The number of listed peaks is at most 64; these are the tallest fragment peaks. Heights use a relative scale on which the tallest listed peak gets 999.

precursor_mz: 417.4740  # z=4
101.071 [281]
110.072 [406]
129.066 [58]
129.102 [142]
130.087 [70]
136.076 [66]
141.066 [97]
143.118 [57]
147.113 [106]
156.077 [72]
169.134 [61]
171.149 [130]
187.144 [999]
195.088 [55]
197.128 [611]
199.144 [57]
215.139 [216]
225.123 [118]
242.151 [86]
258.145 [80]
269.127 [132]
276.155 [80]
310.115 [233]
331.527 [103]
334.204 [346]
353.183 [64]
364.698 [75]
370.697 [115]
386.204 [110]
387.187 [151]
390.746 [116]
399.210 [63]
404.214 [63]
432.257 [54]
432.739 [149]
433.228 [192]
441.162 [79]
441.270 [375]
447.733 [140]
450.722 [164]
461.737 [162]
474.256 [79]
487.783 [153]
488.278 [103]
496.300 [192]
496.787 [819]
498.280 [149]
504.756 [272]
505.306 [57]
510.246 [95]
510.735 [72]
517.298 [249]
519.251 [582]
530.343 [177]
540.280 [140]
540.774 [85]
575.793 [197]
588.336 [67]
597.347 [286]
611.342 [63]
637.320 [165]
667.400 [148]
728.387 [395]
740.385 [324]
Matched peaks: 147.11 [y1]; 276.16 [y2]; 404.21 [y3]; 517.30 [y4]; 588.34 [y5]; 611.34 [b5]; 740.39 [b6]; 370.70 [b6^2]; 447.73 [b8^2]; 504.76 [b9^2]; 575.79 [b11^2]; 129.10 [y1-H2O]; 130.09 [y1-NH3]; 258.15 [y2-H2O]; 386.20 [y3-H2O]; 387.19 [y3-NH3]; 269.13 [int. PGN]; 101.07 [imm. Q]; 110.07 [imm. H]
Proposed peptide: FARHVEPGNAAIQEK
Confidence: 99%
PTMs: none; Molecular formula: C73H115N23O22; Precursor mass error: +4.9 ppm; Bonds covered: 9 of 14; Organism: Mus musculus

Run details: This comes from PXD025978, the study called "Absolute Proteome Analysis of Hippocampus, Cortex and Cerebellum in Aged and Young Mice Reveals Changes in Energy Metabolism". Biological source: Mus musculus. Experimental condition: strain: C57BL/10J; extract: SDS lysate, MED FASP LysC and trypsin digest. Digest: trypsin. Spectra from Q Exactive HF, fragmentation method HCD.